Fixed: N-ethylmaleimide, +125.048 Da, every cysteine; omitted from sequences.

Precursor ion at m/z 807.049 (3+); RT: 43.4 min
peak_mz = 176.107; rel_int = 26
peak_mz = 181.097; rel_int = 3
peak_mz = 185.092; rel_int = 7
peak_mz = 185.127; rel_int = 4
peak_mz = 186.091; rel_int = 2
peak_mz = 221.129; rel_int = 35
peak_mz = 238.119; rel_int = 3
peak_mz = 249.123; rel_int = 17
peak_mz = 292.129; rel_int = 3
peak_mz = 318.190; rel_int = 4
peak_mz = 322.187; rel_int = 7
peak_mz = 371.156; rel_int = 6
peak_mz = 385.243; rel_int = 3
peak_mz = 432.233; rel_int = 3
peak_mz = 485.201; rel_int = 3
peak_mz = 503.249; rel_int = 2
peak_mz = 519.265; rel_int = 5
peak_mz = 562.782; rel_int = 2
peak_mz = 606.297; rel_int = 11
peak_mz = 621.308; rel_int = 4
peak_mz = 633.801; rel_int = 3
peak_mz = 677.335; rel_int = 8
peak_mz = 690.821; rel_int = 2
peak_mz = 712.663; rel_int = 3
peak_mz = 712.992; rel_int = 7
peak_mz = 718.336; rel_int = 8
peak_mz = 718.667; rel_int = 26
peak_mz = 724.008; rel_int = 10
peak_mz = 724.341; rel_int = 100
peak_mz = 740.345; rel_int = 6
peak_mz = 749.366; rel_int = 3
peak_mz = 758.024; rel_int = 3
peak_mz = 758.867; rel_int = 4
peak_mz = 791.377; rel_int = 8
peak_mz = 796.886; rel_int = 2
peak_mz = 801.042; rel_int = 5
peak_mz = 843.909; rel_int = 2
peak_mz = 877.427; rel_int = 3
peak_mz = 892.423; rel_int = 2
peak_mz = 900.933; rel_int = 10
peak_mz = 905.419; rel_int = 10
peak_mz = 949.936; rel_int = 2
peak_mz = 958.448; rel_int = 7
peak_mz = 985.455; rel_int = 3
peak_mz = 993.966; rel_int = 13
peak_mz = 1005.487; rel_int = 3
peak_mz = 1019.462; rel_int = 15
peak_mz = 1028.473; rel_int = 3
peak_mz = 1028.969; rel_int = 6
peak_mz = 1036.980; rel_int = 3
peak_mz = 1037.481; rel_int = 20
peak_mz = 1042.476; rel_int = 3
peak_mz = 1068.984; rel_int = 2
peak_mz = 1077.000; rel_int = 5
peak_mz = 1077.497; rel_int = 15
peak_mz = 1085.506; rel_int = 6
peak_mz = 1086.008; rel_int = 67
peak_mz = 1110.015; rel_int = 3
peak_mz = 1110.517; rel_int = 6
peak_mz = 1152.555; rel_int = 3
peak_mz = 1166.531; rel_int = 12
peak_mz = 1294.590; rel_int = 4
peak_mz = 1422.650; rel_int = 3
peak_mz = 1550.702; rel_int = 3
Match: FTPSADNK(+8.01)QQQFNNNASSNYK(+8.01)
Reliability: near certain, 99%
Runners-up: none in contention
Mods: a heavy SILAC label on K8 and a heavy SILAC label on K21
Elemental formula: C90[13C]12H151N27[15N]4O37
Explained intensity: 73%
Protein's organism: Drosophila melanogaster
Measured neutral mass: 2418.125 Da
Order not shown by the fragments: Y20-K21
Fragment assignments:
peak_mz = 176.107; rel_int = 26; annotation = n/a
peak_mz = 181.097; rel_int = 3; annotation = n/a
peak_mz = 185.092; rel_int = 7; annotation = int(PS)
peak_mz = 185.127; rel_int = 4; annotation = n/a
peak_mz = 186.091; rel_int = 2; annotation = n/a
peak_mz = 221.129; rel_int = 35; annotation = a2
peak_mz = 238.119; rel_int = 3; annotation = n/a
peak_mz = 249.123; rel_int = 17; annotation = b2
peak_mz = 292.129; rel_int = 3; annotation = n/a
peak_mz = 318.190; rel_int = 4; annotation = y2
peak_mz = 322.187; rel_int = 7; annotation = n/a
peak_mz = 371.156; rel_int = 6; annotation = int(PSAD)
peak_mz = 385.243; rel_int = 3; annotation = n/a
peak_mz = 432.233; rel_int = 3; annotation = y3
peak_mz = 485.201; rel_int = 3; annotation = int(PSADN)
peak_mz = 503.249; rel_int = 2; annotation = n/a
peak_mz = 519.265; rel_int = 5; annotation = y4
peak_mz = 562.782; rel_int = 2; annotation = n/a
peak_mz = 606.297; rel_int = 11; annotation = y5
peak_mz = 621.308; rel_int = 4; annotation = int(PSADNK(+8.01))
peak_mz = 633.801; rel_int = 3; annotation = n/a
peak_mz = 677.335; rel_int = 8; annotation = y6
peak_mz = 690.821; rel_int = 2; annotation = n/a
peak_mz = 712.663; rel_int = 3; annotation = n/a
peak_mz = 712.992; rel_int = 7; annotation = n/a
peak_mz = 718.336; rel_int = 8; annotation = n/a
peak_mz = 718.667; rel_int = 26; annotation = n/a
peak_mz = 724.008; rel_int = 10; annotation = n/a
peak_mz = 724.341; rel_int = 100; annotation = y19³⁺
peak_mz = 740.345; rel_int = 6; annotation = n/a
peak_mz = 749.366; rel_int = 3; annotation = n/a
peak_mz = 758.024; rel_int = 3; annotation = y20³⁺
peak_mz = 758.867; rel_int = 4; annotation = n/a
peak_mz = 791.377; rel_int = 8; annotation = y7
peak_mz = 796.886; rel_int = 2; annotation = n/a
peak_mz = 801.042; rel_int = 5; annotation = parent-H2O³⁺
peak_mz = 843.909; rel_int = 2; annotation = y14²⁺
peak_mz = 877.427; rel_int = 3; annotation = n/a
peak_mz = 892.423; rel_int = 2; annotation = y15-NH3²⁺
peak_mz = 900.933; rel_int = 10; annotation = y15²⁺
peak_mz = 905.419; rel_int = 10; annotation = y8
peak_mz = 949.936; rel_int = 2; annotation = y16-NH3²⁺
peak_mz = 958.448; rel_int = 7; annotation = y16²⁺
peak_mz = 985.455; rel_int = 3; annotation = b18-H2O²⁺
peak_mz = 993.966; rel_int = 13; annotation = y17²⁺
peak_mz = 1005.487; rel_int = 3; annotation = n/a
peak_mz = 1019.462; rel_int = 15; annotation = y9
peak_mz = 1028.473; rel_int = 3; annotation = y18-H2O²⁺
peak_mz = 1028.969; rel_int = 6; annotation = y18-NH3²⁺
peak_mz = 1036.980; rel_int = 3; annotation = n/a
peak_mz = 1037.481; rel_int = 20; annotation = y18²⁺
peak_mz = 1042.476; rel_int = 3; annotation = b19-H2O²⁺
peak_mz = 1068.984; rel_int = 2; annotation = n/a
peak_mz = 1077.000; rel_int = 5; annotation = y19-H2O²⁺
peak_mz = 1077.497; rel_int = 15; annotation = y19-NH3²⁺
peak_mz = 1085.506; rel_int = 6; annotation = n/a
peak_mz = 1086.008; rel_int = 67; annotation = y19²⁺
peak_mz = 1110.015; rel_int = 3; annotation = n/a
peak_mz = 1110.517; rel_int = 6; annotation = n/a
peak_mz = 1152.555; rel_int = 3; annotation = n/a
peak_mz = 1166.531; rel_int = 12; annotation = y10
peak_mz = 1294.590; rel_int = 4; annotation = y11
peak_mz = 1422.650; rel_int = 3; annotation = y12
peak_mz = 1550.702; rel_int = 3; annotation = y13

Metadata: Biological source: Drosophila melanogaster. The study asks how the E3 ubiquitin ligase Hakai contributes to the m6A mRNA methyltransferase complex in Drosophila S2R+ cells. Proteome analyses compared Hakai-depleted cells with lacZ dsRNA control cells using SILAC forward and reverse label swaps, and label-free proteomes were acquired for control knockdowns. Conditions of this sample: strain: S2R+; material: cells; silac mix: Hakai knockdown (heavy) vs lacZ control knockdown (light), forward. The protease here was trypsin. Which instrument and fragmentation? Q Exactive Plus and HCD.